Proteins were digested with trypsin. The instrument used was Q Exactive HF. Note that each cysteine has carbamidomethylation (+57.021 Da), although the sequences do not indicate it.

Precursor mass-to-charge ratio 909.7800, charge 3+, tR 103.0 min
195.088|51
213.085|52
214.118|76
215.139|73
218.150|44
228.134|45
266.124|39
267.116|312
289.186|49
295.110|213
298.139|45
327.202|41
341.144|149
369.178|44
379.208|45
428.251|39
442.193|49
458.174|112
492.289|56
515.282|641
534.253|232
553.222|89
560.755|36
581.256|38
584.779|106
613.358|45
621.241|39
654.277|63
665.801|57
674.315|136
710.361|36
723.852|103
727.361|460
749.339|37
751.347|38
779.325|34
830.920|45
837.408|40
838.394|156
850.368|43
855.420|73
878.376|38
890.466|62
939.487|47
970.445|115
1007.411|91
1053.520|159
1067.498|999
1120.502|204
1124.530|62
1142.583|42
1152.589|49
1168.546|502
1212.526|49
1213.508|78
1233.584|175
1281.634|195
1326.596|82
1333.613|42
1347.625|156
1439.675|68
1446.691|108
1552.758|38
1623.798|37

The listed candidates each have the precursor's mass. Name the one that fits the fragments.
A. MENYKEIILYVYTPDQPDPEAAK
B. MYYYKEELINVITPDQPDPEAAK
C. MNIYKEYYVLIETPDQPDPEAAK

MYYYKEELINVITPDQPDPEAAK (B). Matched b and y ion counts: 11 for A, 25 for B and 11 for C.

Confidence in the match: 99%
Marked peaks:
213.09 → PD internal
214.12 → NV internal
215.14 → IT internal
218.15 → y2
228.13 → IN internal
267.12 → a2
289.19 → y3
295.11 → b2
298.14 → PEA internal
327.20 → INV internal
341.14 → PDQ internal
369.18 → PEAA internal
428.25 → NVIT internal
442.19 → TPDQ internal
458.17 → b3
515.28 → y5
534.25 → y10^2+
553.22 → PDQPD internal
560.76 → b8^2+
581.26 → PDPEAA internal
584.78 → y11^2+
621.24 → b4
665.80 → b10-NH3^2+
674.32 → b10^2+
723.85 → b11^2+
727.36 → y7
749.34 → b5
830.92 → b13^2+
837.41 → y8-H2O
838.39 → y8-NH3
855.42 → y8
878.38 → b6
970.45 → y9
1007.41 → b7
1067.50 → y10
1120.50 → b8
1168.55 → y11
1233.58 → b9
1281.63 → y12
1347.63 → b10
1446.69 → b11